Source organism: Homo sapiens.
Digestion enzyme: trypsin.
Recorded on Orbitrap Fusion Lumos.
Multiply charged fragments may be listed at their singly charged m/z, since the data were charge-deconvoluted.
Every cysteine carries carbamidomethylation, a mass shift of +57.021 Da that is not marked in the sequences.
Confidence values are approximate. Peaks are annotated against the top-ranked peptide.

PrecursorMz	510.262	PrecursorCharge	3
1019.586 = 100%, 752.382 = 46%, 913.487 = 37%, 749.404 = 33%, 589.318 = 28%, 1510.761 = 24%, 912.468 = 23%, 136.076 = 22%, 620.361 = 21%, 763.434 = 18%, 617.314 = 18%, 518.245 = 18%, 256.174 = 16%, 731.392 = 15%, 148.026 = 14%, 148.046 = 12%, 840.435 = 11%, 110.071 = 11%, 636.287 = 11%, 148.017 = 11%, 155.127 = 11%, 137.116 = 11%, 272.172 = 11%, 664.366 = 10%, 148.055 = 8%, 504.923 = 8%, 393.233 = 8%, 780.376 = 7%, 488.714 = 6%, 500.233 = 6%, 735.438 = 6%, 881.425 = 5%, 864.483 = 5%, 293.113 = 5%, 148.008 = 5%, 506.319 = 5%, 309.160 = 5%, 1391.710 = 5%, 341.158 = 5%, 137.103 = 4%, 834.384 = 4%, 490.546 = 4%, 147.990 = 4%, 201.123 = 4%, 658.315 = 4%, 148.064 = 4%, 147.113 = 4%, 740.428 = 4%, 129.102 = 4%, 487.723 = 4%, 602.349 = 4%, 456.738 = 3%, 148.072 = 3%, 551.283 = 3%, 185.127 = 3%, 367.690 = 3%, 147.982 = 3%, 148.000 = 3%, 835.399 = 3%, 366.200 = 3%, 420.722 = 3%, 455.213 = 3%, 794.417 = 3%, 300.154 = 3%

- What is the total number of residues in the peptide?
  The peptide is 12 residues long.

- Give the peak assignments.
  155.127: y1, 256.174: y2, 393.233: y3, 506.319: y4, 620.361: y5, 749.404: y6, 912.468: y7, 456.738: y7(2+), 1391.710: y11, 518.245: b4, 617.314: b5, 309.160: b5(2+), 780.376: b6, 455.213: b7(2+), 137.116: y1-H2O, 602.349: y5-H2O, 731.392: y6-H2O, 366.200: y6-H2O(2+), 500.233: b4-H2O, 300.154: b5-H2O(2+), 589.318: a5, 752.382: a6, 110.071: imm(H), 136.076: imm(Y)

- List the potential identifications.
  HK(+8)EDVYENLHTK(+8), probability 99%